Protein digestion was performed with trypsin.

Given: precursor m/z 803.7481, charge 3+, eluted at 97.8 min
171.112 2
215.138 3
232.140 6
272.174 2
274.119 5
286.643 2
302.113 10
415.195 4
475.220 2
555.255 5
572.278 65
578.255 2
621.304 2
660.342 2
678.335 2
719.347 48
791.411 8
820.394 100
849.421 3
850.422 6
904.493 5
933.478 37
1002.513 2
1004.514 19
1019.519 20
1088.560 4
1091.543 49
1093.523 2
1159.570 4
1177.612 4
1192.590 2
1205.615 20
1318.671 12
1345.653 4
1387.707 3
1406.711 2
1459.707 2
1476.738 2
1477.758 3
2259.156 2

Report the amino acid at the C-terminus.
Arginine (R).

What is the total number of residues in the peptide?
The peptide has 22 residues.

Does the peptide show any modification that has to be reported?
No, none to report.

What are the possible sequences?
1. GLGQGQHILDWLSAITFPNEGR | 99%

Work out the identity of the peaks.
y2	232.140
y4	475.220
y5	572.278
y5(2+)	286.643
y6	719.347
y7	820.394
y8	933.478
y9	1004.514
y10	1091.543
b2	171.112
b7	678.335
b8	791.411
b9	904.493
b10	1019.519
b11	1205.615
b12	1318.671
b14	1476.738
y5-NH3	555.255
b10-NH3	1002.513
b13-H2O	1387.707
b14-NH3	1459.707
a11	1177.612
int(IT)	215.138
int(DW-CO)	274.119
int(DW)	302.113
int(LDW)	415.195

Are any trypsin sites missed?
Missed cleavages: none.